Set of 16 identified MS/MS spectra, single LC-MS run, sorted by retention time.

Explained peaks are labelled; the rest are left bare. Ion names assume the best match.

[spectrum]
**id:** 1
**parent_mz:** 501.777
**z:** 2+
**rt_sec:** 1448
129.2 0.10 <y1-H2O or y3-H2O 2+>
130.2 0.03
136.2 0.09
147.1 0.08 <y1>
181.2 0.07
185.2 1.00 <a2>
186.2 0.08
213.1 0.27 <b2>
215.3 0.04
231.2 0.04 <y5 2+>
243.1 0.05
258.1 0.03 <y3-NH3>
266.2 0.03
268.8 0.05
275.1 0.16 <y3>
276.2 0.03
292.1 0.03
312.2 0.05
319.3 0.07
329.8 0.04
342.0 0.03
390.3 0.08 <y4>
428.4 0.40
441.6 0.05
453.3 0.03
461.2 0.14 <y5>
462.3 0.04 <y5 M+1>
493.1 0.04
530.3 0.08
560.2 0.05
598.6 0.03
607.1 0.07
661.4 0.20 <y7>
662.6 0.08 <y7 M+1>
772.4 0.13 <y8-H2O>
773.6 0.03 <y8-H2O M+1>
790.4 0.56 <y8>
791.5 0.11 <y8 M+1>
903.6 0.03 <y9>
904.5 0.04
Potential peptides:
* VIETVADGAK, 99%

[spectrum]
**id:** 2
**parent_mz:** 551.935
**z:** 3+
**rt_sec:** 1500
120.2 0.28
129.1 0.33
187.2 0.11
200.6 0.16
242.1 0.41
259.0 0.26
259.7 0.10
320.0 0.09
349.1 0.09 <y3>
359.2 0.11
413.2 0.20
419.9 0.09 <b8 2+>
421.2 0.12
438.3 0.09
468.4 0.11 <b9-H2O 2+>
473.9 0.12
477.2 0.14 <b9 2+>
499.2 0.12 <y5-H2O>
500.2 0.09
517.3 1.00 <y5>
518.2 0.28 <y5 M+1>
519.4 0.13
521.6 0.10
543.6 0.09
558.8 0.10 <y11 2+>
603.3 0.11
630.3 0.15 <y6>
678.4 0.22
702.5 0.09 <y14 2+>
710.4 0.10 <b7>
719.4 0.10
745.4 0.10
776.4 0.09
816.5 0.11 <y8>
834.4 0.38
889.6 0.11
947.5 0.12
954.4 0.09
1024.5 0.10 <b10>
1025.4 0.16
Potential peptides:
* HLTEGGDQDALPASSR, 99%

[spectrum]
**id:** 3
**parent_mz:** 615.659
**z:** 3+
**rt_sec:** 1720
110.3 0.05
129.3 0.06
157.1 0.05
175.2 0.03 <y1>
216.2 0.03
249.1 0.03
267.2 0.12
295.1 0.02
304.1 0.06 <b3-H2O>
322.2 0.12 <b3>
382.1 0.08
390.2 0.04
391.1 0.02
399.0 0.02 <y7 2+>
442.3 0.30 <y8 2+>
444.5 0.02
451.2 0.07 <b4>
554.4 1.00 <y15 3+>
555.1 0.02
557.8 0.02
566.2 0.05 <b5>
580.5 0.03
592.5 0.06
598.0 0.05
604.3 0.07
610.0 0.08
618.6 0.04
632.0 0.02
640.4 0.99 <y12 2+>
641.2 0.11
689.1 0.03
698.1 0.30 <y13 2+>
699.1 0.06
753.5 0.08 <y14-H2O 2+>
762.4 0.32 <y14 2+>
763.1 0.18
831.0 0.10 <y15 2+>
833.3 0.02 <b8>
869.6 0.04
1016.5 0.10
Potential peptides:
* ALHEDPAVESPVRPATR, 99%

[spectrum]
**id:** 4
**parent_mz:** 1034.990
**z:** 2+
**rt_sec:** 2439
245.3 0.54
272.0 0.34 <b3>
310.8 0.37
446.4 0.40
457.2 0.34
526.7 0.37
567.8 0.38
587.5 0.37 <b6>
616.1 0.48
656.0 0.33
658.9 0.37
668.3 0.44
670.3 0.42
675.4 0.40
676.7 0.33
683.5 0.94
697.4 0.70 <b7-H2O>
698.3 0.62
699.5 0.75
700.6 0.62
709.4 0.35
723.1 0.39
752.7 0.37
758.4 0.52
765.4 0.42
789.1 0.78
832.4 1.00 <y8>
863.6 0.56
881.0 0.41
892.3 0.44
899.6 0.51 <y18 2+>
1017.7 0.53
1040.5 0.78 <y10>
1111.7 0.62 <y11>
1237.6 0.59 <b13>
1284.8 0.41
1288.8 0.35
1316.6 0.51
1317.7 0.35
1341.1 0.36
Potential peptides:
* AAEAMIQATAAHAPSDDAATR, 90%

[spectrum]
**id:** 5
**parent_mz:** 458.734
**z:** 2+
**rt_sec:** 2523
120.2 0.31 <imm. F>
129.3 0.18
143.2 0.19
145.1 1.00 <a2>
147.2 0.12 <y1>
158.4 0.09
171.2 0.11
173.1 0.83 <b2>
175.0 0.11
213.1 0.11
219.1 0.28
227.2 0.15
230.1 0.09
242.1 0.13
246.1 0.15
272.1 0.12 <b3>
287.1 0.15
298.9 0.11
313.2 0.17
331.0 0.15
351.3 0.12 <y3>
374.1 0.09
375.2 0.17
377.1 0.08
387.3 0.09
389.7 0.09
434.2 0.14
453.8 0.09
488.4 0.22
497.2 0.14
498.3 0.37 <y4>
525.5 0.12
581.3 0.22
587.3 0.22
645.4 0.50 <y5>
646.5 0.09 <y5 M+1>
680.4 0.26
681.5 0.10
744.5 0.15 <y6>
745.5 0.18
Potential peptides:
* TAVFFGM(+15.99)K, 99%

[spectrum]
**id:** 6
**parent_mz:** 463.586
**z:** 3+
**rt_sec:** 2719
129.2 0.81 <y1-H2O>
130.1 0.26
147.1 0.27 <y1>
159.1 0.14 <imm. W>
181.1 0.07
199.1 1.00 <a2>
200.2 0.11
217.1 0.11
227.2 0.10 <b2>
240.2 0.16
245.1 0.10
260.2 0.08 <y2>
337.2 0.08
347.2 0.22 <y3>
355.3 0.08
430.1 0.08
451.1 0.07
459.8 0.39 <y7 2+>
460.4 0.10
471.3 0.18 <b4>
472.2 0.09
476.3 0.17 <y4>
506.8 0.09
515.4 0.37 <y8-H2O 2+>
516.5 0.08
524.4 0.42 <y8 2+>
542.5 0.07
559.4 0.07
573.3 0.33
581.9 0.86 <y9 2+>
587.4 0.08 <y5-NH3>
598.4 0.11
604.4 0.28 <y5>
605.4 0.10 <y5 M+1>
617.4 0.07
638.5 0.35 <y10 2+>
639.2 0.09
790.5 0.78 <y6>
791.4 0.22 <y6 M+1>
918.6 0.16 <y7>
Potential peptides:
* LIDEKWQESLK, 99%

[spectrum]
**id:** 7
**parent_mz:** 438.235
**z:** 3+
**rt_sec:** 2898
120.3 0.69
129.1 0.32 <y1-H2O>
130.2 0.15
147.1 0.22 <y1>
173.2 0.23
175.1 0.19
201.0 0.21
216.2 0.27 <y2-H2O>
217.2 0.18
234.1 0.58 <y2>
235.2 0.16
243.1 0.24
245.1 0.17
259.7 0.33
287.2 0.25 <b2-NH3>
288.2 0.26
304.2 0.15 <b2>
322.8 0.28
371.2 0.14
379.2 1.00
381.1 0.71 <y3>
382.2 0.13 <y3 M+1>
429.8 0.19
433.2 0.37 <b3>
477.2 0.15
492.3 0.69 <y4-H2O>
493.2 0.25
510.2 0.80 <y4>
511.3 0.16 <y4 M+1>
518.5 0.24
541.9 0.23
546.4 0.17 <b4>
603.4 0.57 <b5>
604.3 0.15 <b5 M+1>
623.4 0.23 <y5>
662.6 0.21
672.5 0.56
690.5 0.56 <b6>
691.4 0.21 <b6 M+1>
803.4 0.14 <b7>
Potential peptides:
* FRELGSLEFSK, 99%

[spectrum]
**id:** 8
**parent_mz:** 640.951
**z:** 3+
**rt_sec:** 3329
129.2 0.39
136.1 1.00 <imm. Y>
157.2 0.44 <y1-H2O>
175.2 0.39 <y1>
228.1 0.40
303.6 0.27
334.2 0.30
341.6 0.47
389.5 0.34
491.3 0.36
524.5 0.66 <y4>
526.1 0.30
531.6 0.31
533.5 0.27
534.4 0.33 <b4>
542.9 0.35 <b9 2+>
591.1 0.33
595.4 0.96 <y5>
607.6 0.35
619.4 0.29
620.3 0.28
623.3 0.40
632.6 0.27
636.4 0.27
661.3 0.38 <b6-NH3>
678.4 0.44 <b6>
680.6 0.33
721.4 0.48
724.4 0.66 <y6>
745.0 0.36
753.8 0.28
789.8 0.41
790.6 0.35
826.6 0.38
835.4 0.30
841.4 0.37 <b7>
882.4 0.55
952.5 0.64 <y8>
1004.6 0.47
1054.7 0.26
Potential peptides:
* DRDFGSYQDLEAGYER, 99%

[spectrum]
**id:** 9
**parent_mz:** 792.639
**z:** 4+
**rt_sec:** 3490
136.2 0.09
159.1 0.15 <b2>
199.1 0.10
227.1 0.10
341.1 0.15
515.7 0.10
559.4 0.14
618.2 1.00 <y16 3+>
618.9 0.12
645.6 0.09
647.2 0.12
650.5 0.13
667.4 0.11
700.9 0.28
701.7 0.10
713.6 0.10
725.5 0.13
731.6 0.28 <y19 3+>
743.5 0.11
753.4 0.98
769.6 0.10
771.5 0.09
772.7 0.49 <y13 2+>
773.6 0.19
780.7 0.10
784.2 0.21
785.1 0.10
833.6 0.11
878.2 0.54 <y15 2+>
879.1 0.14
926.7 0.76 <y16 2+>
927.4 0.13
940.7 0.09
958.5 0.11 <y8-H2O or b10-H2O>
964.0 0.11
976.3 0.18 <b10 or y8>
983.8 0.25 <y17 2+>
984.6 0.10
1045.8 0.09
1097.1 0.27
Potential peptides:
* TGSDTSAENLPENPPLPESVRDHLGHELR, 90%

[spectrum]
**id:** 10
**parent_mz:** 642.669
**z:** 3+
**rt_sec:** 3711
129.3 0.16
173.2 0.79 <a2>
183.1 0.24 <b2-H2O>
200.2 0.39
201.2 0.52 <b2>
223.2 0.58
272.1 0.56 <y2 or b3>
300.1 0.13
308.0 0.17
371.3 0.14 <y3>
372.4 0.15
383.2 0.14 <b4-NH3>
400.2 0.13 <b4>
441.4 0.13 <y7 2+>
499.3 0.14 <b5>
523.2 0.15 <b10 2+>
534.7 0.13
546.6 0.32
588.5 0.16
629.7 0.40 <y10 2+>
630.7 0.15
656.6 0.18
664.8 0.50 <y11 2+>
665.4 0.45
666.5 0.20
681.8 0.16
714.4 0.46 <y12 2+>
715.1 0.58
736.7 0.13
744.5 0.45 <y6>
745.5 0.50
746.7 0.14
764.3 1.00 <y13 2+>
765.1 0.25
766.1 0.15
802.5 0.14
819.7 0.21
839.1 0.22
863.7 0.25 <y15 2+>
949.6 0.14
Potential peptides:
* SLAQVVAC(+57.02)DTHPLYVPR, 99%

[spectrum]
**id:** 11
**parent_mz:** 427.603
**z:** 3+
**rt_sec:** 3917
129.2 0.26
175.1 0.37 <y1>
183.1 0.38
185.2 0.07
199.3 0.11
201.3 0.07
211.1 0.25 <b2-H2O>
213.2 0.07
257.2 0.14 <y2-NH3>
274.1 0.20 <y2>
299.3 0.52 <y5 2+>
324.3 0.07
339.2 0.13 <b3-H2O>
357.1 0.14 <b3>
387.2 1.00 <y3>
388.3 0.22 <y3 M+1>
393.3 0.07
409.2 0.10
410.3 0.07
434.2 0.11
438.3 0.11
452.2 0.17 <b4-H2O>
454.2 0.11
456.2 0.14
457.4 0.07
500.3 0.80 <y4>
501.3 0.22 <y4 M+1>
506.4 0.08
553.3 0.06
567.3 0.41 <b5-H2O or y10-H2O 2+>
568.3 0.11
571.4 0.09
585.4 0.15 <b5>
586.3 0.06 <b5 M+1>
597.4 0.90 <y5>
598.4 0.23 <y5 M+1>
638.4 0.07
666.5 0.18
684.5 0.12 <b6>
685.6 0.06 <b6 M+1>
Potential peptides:
* EVKIDVPLIVR, 99%

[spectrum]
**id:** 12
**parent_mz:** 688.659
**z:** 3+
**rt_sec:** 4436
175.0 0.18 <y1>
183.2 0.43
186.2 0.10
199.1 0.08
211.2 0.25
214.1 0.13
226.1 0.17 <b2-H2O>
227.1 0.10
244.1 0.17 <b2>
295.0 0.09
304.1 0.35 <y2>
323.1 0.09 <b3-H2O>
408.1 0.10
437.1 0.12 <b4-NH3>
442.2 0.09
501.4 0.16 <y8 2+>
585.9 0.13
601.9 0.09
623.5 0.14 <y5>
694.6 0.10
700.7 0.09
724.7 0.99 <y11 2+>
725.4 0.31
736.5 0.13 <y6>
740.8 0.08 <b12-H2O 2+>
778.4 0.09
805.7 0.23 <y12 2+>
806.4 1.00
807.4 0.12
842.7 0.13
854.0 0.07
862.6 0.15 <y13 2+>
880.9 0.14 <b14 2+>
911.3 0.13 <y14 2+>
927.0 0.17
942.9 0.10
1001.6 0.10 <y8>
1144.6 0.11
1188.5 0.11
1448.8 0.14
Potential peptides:
* ENPIYPYWHQIGFDER, 99%

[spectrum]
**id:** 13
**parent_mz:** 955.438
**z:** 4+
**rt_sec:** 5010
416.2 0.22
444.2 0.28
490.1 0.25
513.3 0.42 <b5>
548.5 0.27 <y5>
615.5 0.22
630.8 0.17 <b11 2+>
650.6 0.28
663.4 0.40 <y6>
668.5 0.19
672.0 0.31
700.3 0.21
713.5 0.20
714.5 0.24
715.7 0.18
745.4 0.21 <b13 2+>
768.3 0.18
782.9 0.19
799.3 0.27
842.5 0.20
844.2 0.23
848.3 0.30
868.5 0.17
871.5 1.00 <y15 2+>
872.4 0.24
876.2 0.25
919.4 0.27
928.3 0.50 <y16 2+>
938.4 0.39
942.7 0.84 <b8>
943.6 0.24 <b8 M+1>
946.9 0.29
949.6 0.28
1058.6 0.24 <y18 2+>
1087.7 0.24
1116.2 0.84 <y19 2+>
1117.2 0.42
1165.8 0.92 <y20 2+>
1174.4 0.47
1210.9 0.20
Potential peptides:
* DAIGRDWQC(+57.02)GTTQVDFNLPERFDASYIDADSQK, 90%

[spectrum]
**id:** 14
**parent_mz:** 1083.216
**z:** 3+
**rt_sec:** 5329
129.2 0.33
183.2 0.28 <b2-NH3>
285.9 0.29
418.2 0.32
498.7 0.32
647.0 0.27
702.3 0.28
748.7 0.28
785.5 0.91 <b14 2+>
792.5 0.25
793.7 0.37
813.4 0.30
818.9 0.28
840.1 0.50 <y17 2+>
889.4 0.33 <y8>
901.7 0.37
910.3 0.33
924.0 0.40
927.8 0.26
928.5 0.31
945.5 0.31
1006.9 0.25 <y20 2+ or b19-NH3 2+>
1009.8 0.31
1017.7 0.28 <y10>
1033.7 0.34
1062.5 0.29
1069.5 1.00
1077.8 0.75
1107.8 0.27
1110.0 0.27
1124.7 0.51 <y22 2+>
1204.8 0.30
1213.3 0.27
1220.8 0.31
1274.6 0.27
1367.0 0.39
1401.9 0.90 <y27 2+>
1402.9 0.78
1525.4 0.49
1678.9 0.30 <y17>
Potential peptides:
* KAFVPPFVNHVFADPAGSFTTGAAMVAEVNR, 90%

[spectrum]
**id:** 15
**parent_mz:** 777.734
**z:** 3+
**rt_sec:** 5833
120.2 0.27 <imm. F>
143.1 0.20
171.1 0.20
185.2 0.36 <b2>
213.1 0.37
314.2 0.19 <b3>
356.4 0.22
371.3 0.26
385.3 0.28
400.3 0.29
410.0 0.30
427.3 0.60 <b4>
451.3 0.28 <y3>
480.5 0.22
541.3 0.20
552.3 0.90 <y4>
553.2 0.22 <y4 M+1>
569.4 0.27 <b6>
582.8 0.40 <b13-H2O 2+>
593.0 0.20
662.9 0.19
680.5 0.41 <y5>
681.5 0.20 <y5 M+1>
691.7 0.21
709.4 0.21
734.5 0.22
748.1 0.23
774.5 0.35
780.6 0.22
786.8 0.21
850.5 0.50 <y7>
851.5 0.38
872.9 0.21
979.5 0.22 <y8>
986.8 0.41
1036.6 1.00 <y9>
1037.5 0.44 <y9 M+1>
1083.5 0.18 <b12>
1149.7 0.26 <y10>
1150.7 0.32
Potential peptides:
* IAEIAAGPDASSVLGEAVQTFER, 99%

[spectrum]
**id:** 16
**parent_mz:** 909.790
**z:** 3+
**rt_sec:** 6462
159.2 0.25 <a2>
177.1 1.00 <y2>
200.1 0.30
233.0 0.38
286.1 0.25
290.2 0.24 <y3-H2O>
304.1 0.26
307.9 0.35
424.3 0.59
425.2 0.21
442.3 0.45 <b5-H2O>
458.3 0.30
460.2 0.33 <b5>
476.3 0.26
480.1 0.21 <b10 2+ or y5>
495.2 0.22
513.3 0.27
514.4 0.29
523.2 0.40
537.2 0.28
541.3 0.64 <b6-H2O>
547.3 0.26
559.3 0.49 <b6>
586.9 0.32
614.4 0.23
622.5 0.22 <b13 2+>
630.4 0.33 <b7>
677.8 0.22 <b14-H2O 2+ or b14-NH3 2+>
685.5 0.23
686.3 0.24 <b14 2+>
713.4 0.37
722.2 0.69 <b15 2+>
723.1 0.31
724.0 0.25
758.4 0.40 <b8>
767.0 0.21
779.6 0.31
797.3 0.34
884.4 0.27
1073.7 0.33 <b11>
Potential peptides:
* VSATTVAQSLDVAQALTQAGYTATAMTG, 90%

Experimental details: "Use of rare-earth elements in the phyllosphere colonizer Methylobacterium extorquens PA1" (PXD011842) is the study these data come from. The specimen is from Methylorubrum extorquens PA1. The digestion used trypsin. How were the spectra acquired? On Orbitrap Fusion, using HCD. Fragment masses are of low resolution, good to about 0.5 m/z.